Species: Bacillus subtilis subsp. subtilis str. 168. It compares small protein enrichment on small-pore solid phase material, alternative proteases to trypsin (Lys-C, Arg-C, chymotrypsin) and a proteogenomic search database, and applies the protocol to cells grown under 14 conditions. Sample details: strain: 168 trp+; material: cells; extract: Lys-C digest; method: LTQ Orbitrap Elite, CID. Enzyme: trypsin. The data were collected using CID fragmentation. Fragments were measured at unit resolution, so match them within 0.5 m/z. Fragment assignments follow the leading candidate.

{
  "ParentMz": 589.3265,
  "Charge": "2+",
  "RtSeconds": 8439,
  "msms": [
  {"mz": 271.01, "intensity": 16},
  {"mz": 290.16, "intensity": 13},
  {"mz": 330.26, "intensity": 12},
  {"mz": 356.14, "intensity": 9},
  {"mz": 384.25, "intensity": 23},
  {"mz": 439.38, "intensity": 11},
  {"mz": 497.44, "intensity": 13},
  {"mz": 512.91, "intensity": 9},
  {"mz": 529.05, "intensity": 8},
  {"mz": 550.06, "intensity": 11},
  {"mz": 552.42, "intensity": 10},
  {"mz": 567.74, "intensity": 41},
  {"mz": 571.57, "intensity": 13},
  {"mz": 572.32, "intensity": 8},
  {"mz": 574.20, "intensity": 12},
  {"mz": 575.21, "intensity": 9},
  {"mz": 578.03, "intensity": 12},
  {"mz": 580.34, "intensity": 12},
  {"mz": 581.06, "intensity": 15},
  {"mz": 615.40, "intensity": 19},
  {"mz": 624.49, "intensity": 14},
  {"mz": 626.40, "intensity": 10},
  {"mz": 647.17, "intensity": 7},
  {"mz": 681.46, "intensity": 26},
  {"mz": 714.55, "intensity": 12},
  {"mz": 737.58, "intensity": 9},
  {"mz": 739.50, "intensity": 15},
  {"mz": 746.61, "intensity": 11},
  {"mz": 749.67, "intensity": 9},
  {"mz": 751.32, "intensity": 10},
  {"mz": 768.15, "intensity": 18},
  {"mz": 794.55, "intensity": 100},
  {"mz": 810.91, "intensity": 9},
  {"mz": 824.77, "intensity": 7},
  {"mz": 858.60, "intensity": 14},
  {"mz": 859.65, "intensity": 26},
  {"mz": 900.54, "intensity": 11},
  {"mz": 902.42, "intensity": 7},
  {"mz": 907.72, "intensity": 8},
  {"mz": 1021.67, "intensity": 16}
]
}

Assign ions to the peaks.
- b4, 384.25
- y3, 439.38
- b5, 497.44
- y4, 552.42
- parent-H2O^2+, 580.34
- b6, 626.40
- y5, 681.46
- b7, 739.50
- y6, 794.55
- b8, 902.42
- y7, 907.72
- y9, 1021.67

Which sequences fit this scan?
(carb)-LGGIIEIYEK
Estimated probability: 90%

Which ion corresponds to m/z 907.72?
The peak at m/z 907.72 is assigned to y7, which represents the last 7 residues (IIEIYEK), charge 1+.

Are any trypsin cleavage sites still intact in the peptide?
No, none.